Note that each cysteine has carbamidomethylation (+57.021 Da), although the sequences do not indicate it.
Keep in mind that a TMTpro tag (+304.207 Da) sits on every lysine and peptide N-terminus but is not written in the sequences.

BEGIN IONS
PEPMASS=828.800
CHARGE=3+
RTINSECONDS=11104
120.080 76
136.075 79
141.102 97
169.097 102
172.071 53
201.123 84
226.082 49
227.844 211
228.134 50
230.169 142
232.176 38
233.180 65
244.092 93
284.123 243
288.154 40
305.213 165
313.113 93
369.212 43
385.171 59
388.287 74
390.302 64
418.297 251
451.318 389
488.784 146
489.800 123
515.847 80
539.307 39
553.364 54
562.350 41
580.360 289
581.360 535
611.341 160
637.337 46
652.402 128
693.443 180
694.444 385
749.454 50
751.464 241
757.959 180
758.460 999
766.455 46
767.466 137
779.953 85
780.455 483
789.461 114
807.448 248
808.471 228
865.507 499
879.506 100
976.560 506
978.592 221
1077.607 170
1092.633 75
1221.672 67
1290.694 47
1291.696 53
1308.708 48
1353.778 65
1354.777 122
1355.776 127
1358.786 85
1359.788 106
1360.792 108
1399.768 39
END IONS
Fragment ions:
451.32: y1+ +K
580.36: y2+ +E
693.44: y3+ +L
808.47: y4+ +D
879.51: y5+ +A
976.56: y6+ +P
488.78: y6++
1077.61: y7+ +T
539.31: y7++
418.30: b1+ +L
581.36: b2+ +Y
694.44: b3+ +I
751.46: b4+ +G
865.51: b5+ +N
978.59: b6+ +L
1092.63: b7+ +N
1221.67: b8+ +E
1308.71: b9+ +S
562.35: y2-H2O+
1290.69: b9-H2O+
390.30: a1+
553.36: a2+
141.10: int(PA-CO)
169.10: int(PA)
172.07: int(GN)
201.12: int(VT)
226.08: int(NE-H2O)
228.13: int(NL)
244.09: int(NE)
284.12: int(PAD)
288.15: int(SVT)
369.21: int(VTPA)
385.17: int(TPAD)
136.08: Y immonium
305.21: tag ion
1291.70: b9-H2O+ isotope
Ranking:
1. LYIGNLNESVTPADLEK (99%)
Mods: only the fixed ones
Molecular formula: C99[13C]14H184N22[15N]4O35
Calculated monoisotopic mass: 2483.3769 Da
Share of listed intensity explained: 58%
Cleavages seen: 16 of 16
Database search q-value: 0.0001
Protein: Insulin-like growth factor 2 mRNA-binding protein 1 (IGF2BP1, Q9NZI8)
Location: 4-20
Order taken from the database: none

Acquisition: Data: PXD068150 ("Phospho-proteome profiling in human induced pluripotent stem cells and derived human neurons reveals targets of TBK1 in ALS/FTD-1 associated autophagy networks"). The sample material stems from Homo sapiens. Sample details: method: TMTpro 18-plex, Orbitrap HCD MS2. Enzymatic digestion was performed using trypsin. Precursor fragmentation: HCD.